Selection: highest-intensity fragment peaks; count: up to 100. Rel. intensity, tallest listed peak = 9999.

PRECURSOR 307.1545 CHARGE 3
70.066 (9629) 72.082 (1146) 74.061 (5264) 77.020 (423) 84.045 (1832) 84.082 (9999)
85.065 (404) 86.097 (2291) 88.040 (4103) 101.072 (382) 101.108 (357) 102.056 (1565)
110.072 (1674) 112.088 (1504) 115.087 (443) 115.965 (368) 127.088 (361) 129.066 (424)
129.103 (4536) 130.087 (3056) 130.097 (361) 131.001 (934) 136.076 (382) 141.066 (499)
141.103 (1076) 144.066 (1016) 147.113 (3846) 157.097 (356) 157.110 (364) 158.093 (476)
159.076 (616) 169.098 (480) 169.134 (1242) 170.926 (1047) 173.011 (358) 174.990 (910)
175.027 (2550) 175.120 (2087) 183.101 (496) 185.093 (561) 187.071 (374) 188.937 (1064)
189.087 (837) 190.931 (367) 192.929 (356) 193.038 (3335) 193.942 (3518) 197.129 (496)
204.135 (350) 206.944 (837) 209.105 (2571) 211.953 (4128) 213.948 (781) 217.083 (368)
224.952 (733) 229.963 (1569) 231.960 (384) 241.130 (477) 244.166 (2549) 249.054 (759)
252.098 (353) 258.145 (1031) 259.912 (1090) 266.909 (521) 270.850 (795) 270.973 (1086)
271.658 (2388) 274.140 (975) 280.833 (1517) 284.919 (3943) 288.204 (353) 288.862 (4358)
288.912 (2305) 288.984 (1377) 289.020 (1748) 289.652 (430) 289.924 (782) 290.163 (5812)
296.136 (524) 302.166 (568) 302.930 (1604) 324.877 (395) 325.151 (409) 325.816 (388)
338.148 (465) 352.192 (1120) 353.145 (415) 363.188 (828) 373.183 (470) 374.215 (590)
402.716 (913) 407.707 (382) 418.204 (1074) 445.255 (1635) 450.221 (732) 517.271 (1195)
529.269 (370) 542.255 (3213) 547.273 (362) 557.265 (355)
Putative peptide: DTRPSSEK (secure, 99%)
Molecular formula: C36H62N12O16; Explained intensity: 37%; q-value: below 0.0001; Observed mass: 918.442 Da; Order not fixed by the main ion series: S6-E7
Annotation:
70.066: imm(P)
74.061: y1²⁺
84.045: imm(E-H2O)
84.082: imm(K-NH3)
88.040: a1
101.108: imm(K)
102.056: imm(E)
112.088: imm(R-NH3)
129.103: y1-H2O
130.087: y1-NH3
147.113: y1
189.087: a2
217.083: b2
258.145: y2-H2O
274.140: y5²⁺
352.192: y6²⁺
363.188: y3
373.183: b3
402.716: y7²⁺
450.221: y4
529.269: y5-H2O
547.273: y5
557.265: b5

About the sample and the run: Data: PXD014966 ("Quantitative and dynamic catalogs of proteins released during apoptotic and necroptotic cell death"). The sample under study is from Homo sapiens. The digestion used trypsin. Tandem mass spectra were obtained by HCD.